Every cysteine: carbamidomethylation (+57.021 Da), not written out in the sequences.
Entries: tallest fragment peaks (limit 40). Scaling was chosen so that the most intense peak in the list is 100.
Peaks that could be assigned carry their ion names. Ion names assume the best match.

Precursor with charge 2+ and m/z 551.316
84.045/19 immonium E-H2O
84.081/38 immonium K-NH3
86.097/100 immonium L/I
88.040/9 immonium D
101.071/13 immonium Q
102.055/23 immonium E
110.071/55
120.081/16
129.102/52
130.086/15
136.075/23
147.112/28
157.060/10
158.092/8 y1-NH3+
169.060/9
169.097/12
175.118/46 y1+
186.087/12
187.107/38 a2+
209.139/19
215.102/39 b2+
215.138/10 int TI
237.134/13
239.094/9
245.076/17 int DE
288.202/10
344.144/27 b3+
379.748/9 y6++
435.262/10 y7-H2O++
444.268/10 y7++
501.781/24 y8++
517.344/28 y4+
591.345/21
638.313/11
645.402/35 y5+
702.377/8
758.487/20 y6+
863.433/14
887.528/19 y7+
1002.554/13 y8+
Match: VDELQTIKR
Match confidence: confident, 99%
Modified residues: none
Chemical formula: C47H84N14O16
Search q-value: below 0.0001
Protein: Heterogeneous nuclear ribonucleoprotein C (LOC115572462, A0A671WNG3)
Position in protein: 192-200
Neutral mass: 1100.617 Da
Stretches of unproven order: T6-K8

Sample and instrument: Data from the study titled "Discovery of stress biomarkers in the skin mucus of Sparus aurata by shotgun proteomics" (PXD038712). Taxonomy: Sparus aurata. The sample was digested using trypsin. Instrument | Q Exactive.